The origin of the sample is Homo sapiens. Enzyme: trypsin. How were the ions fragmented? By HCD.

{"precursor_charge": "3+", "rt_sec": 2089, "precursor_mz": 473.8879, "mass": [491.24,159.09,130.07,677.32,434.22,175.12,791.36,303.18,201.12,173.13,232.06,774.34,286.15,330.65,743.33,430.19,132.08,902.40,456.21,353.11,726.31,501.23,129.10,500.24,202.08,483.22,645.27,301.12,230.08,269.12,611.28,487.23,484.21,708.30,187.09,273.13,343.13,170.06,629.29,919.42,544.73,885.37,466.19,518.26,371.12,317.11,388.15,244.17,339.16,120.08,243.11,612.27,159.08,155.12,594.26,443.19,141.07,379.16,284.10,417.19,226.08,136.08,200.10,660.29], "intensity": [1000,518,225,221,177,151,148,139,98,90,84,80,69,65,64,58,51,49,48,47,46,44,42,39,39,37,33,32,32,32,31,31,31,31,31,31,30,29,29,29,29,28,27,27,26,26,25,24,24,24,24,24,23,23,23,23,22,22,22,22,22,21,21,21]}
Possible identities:
* LSN(deam)NAQNWGMQR	likely
* LSNN(deam)AQNWGMQR	long shot
The site of the modification is ambiguous.
Annotation for the leading candidate: y1 = 175.12; y2 = 303.18; y3 = 434.22; y4 = 491.24; y5 = 677.32; y5^2 = 339.16; y6 = 791.36; y7 = 919.42; b2 = 201.12; b4 = 430.19; b5 = 501.23; b6 = 629.29; b7 = 743.33; y2-NH3 = 286.15; y3-NH3 = 417.19; y5-NH3 = 660.29; y5-NH3^2 = 330.65; y6-NH3 = 774.34; y7-NH3 = 902.40; y8-NH3^2 = 487.23; y11-NH3^2 = 645.27; b5-H2O = 483.22; b5-NH3 = 484.21; b6-H2O = 611.28; b7-NH3 = 726.31; a2 = 173.13; int(AQ) = 200.10; int(N(deam)N-CO) = 202.08; int(N(deam)N) = 230.08; int(QN) = 243.11; int(N(deam)NA) = 301.12; int(SN(deam)N) = 317.11; int(SN(deam)NA) = 388.15; imm W = 159.09